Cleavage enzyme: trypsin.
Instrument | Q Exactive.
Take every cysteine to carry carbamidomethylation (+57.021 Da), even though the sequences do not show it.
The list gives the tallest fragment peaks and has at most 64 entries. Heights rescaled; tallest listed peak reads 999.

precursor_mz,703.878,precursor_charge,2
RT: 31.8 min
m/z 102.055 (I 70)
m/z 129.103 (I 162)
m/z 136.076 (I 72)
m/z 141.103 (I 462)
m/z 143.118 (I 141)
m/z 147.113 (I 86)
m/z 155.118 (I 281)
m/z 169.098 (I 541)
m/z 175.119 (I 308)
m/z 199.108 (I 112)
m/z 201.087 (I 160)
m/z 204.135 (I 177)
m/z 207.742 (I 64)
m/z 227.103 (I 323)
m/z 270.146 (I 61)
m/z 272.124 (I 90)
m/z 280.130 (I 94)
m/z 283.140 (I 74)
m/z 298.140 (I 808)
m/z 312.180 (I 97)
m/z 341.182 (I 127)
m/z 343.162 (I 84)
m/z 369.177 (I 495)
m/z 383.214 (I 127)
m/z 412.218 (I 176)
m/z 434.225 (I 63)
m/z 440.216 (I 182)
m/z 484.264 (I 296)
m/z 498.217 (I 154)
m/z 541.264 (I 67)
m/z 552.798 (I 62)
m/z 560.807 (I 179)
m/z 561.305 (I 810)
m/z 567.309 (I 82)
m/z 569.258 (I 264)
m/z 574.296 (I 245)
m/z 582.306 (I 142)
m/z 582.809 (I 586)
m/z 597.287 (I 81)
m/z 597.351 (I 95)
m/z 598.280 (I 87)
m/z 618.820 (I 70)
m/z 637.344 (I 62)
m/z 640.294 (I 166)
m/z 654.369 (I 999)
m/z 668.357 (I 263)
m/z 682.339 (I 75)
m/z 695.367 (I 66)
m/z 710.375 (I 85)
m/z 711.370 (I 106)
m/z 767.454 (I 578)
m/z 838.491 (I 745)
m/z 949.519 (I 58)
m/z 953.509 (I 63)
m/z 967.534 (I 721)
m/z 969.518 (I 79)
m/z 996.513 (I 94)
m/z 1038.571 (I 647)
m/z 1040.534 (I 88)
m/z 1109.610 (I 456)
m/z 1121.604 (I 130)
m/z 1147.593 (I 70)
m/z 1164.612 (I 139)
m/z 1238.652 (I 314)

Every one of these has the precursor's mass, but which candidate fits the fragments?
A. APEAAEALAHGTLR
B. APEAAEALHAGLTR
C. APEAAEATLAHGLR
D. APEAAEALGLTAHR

D, which is APEAAEALGLTAHR.

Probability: 0.99
Annotated peaks:
mz,ion
654.369,y6
298.140,b3
838.491,y8
967.534,y9
1038.571,y10
767.454,y7
169.098,b2
369.177,b4
141.103,a2
1109.610,y11
227.103,int PE
1238.652,y12
175.119,y1
484.264,y4
569.258,b6
668.357,y13 2+
440.216,b5
412.218,a5
640.294,b7
201.087,int EA
498.217,int PEAAE
341.182,a4
383.214,y3
199.108,int PE-CO
312.180,y2
597.351,y5
280.130,b3-H2O
272.124,int EAA
343.162,int AAEA
102.055,imm E
541.264,a6
695.367,precursor-NH3 2+
637.344,y6-NH3
270.146,a3
949.519,y9-H2O